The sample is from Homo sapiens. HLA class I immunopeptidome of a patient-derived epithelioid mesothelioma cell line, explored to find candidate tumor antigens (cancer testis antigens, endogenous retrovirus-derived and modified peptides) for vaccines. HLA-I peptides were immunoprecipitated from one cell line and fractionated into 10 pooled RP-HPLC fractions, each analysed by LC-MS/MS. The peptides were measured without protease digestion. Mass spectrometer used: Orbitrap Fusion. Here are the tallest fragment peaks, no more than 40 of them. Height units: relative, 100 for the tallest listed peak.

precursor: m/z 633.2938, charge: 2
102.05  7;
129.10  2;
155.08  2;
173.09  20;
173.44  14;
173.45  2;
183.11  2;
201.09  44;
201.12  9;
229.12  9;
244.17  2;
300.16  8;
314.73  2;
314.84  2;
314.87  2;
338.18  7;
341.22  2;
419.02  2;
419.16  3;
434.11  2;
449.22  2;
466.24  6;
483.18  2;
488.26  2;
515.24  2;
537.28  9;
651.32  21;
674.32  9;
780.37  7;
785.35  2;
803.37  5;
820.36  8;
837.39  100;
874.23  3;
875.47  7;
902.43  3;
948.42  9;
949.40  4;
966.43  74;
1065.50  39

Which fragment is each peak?
338.18 y2 | 466.24 y3 | 537.28 y4 | 651.32 y5 | 780.37 y6 | 837.39 y7 | 966.43 y8 | 1065.50 y9 | 201.09 b2 | 300.16 b3 | 449.22 y3-NH3 | 820.36 y7-NH3 | 948.42 y8-H2O | 949.40 y8-NH3 | 173.09 a2 | 201.12 int. EV-CO | 229.12 int. EV | 102.05 immonium E

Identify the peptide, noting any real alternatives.
AEVEGENAQRY
Probability correct: 0.99

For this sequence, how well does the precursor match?
m/z calculated: 633.2915. Resulting error: +3.7 ppm.

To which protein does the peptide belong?
Ras GTPase-activating-like protein IQGAP3 (IQGAP3, Q86VI3), residues 474 to 484.